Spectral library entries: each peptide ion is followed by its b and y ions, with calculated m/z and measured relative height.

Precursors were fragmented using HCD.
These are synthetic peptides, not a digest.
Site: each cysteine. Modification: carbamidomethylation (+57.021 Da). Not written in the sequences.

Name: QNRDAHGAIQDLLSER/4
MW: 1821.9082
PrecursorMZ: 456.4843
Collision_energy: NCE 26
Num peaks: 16
175.12 70 y1
252.64 40 y4++
304.16 30 y2
390.18 40 b7++
391.19 529 y3
425.70 200 b8++
482.24 210 b9++
487.27 60 y8++
504.28 619 y4
514.24 30 b4
546.27 120 b10++
603.78 999 b11++
617.36 40 y5
660.33 150 b12++
722.33 40 b6
732.39 50 y6

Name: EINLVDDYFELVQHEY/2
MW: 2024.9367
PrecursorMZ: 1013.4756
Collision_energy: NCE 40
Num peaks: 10
182.08 29 y1
243.13 579 b2
357.18 999 b3
448.18 594 y3
470.26 116 b4
576.24 72 y4
675.31 58 y5
788.39 43 y6
917.44 29 y7
1064.50 14 y8

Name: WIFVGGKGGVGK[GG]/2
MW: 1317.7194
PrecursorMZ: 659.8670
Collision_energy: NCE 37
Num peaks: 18
261.16 60 y1
300.17 659 b2
330.20 10 y6++
358.71 30 y7++
387.22 20 y8++
417.25 390 y3
436.75 50 y9++
447.24 150 b3
510.29 20 y10++
546.31 30 b4
603.33 80 b5
659.38 300 y6
716.40 220 y7
773.43 999 y8
788.45 30 b7
872.49 450 y9
1019.56 789 y10
1132.65 80 y11

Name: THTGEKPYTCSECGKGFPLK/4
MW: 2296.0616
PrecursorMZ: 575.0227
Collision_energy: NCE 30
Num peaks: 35
147.11 340 y1
239.11 859 b2
260.20 30 y2
340.16 110 b3
345.22 20 y6++
357.25 160 y3
397.18 30 b4
453.75 120 y8++
526.23 80 b5
548.59 280 y14+++
561.34 150 y5
561.78 50 y10++
591.29 50 y15+++
598.59 40 b16+++
634.30 30 y16+++
641.80 120 y11++
647.61 130 b17+++
653.31 140 y17+++
654.32 130 b6
679.96 60 b18+++
686.99 999 y18+++
689.43 30 y6
692.32 210 y12++
696.30 20 b12++
717.66 70 b19+++
746.46 80 y7
773.86 130 y13++
776.31 30 b13++
822.38 400 y14++
886.43 40 y15++
897.38 40 b16++
906.49 60 y8
970.92 40 b17++
1035.53 40 y9
1122.56 30 y10